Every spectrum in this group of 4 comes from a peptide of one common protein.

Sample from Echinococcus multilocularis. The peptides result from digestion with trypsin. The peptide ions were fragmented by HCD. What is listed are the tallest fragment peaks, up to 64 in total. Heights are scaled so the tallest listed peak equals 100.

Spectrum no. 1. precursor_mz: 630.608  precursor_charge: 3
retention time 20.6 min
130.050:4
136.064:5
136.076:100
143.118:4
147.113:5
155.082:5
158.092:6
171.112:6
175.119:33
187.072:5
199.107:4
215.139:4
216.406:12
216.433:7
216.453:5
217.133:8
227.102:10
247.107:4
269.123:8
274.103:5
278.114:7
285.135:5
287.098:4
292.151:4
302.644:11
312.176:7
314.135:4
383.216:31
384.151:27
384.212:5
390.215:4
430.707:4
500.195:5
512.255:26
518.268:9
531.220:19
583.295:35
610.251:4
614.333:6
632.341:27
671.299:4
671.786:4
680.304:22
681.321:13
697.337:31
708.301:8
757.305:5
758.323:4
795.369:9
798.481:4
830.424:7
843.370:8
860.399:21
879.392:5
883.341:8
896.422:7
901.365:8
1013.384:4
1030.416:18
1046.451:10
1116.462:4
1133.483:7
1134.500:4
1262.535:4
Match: FPGNDPESGEYNAEAHR
Probability: 0.99
Peak identities:
* 175.119 = y1
* 312.176 = y2
* 383.216 = y3
* 512.255 = y4
* 583.295 = y5
* 292.151 = y5^2
* 697.337 = y6
* 860.399 = y7
* 430.707 = y7^2
* 1046.451 = y9
* 1133.483 = y10
* 1262.535 = y11
* 680.304 = y12^2
* 531.220 = b5
* 757.305 = b7
* 901.365 = b9
* 1030.416 = b10
* 158.092 = y1-NH3
* 843.370 = y7-NH3
* 1116.462 = y10-NH3
* 671.299 = y12-H2O^2
* 671.786 = y12-NH3^2
* 610.251 = b6-H2O
* 883.341 = b9-H2O
* 1013.384 = b10-NH3
* 217.133 = a2
* 155.082 = int PG
* 187.072 = int GE
* 199.107 = int PE-CO
* 227.102 = int PE
* 269.123 = int PGN
* 274.103 = int ESG
* 278.114 = int YN
* 287.098 = int GND
* 314.135 = int PES
* 384.151 = int PGND
* 500.195 = int PESGE
* 136.076 = immonium Y

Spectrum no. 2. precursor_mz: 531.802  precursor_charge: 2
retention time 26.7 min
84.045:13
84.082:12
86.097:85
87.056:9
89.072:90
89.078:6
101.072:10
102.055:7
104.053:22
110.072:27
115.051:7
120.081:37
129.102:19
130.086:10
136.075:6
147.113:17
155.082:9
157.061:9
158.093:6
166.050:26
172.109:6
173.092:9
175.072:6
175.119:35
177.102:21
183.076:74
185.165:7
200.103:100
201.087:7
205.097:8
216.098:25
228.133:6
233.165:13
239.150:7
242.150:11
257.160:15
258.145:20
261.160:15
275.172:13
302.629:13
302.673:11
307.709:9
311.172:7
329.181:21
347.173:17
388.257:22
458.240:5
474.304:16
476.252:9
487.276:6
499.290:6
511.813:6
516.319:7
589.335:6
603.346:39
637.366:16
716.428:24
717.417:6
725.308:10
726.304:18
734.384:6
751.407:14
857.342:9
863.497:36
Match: AQFLSQLQK
Probability: 0.99
Peak identities:
* 147.113 = y1
* 275.172 = y2
* 388.257 = y3
* 516.319 = y4
* 603.346 = y5
* 716.428 = y6
* 863.497 = y7
* 200.103 = b2
* 347.173 = b3
* 129.102 = y1-H2O
* 130.086 = y1-NH3
* 257.160 = y2-H2O
* 258.145 = y2-NH3
* 499.290 = y4-NH3
* 487.276 = y8-H2O^2
* 183.076 = b2-NH3
* 172.109 = a2
* 216.098 = int SQ
* 233.165 = int FL-CO
* 242.150 = int QL
* 261.160 = int FL
* 311.172 = int LSQ-H2O
* 329.181 = int LSQ
* 476.252 = int QFLS
* 84.045 = immonium Q-NH3
* 84.082 = immonium K-NH3
* 86.097 = immonium L/I
* 101.072 = immonium Q
* 120.081 = immonium F

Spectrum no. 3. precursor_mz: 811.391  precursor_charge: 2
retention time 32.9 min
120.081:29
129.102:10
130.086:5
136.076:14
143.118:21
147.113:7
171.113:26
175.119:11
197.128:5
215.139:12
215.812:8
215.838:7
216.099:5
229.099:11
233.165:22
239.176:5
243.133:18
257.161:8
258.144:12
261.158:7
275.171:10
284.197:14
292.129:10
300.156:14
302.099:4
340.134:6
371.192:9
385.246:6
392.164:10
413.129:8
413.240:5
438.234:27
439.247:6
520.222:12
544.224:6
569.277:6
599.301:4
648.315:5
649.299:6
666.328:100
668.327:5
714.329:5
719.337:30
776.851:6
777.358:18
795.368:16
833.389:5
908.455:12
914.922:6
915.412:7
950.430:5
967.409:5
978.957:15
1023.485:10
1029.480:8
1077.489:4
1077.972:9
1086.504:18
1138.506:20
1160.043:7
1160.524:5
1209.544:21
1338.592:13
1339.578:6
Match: LGIEADDIEPMYQK
Probability: 0.99
Peak identities:
* 147.113 = y1
* 275.171 = y2
* 438.234 = y3
* 569.277 = y4
* 666.328 = y5
* 795.368 = y6
* 908.455 = y7
* 1023.485 = y8
* 1138.506 = y9
* 1209.544 = y10
* 1338.592 = y11
* 171.113 = b2
* 284.197 = b3
* 413.240 = b4
* 599.301 = b6
* 714.329 = b7
* 129.102 = y1-H2O
* 130.086 = y1-NH3
* 257.161 = y2-H2O
* 258.144 = y2-NH3
* 649.299 = y5-NH3
* 777.358 = y6-H2O
* 143.118 = a2
* 385.246 = a4
* 215.139 = int IE-CO
* 229.099 = int PM
* 243.133 = int IE
* 292.129 = int YQ
* 300.156 = int GIE
* 302.099 = int ADD
* 371.192 = int GIEA
* 392.164 = int PMY
* 520.222 = int PMYQ
* 136.076 = immonium Y

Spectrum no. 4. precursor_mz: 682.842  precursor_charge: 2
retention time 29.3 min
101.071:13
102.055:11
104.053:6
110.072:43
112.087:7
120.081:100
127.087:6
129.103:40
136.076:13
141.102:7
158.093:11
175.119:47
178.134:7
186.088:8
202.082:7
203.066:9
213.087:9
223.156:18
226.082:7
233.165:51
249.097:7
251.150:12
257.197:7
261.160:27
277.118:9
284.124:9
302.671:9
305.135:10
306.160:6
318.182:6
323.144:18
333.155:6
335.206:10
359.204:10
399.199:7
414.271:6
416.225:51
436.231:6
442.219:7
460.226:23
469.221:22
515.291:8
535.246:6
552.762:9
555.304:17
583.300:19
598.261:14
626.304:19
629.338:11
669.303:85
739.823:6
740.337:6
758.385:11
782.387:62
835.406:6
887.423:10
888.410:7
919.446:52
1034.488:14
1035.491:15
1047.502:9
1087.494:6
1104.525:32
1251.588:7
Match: IFGQHIAEYMR
Probability: 0.99
Peak identities:
* 175.119 = y1
* 306.160 = y2
* 469.221 = y3
* 598.261 = y4
* 669.303 = y5
* 782.387 = y6
* 919.446 = y7
* 460.226 = y7^2
* 1047.502 = y8
* 1104.525 = y9
* 552.762 = y9^2
* 1251.588 = y10
* 626.304 = y10^2
* 261.160 = b2
* 318.182 = b3
* 583.300 = b5
* 158.093 = y1-NH3
* 1087.494 = y9-NH3
* 233.165 = a2
* 555.304 = a5
* 186.088 = int GQ
* 223.156 = int HI-CO
* 251.150 = int HI
* 323.144 = int GQH
* 333.155 = int FGQ
* 436.231 = int GQHI
* 101.071 = immonium Q
* 102.055 = immonium E
* 104.053 = immonium M
* 110.072 = immonium H
* 112.087 = immonium R-NH3
* 120.081 = immonium F
* 136.076 = immonium Y

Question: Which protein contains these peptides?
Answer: Large ribosomal subunit protein uL18 (EmuJ_000217700, A0A087W1E5).

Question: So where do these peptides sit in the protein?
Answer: FPGNDPESGEYNAEAHR (179-195), IFGQHIAEYMR (198-208), LGIEADDIEPMYQK (228-241), AQFLSQLQK (284-292).

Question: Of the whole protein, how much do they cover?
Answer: Sequence coverage: 51/299 residues, 17%.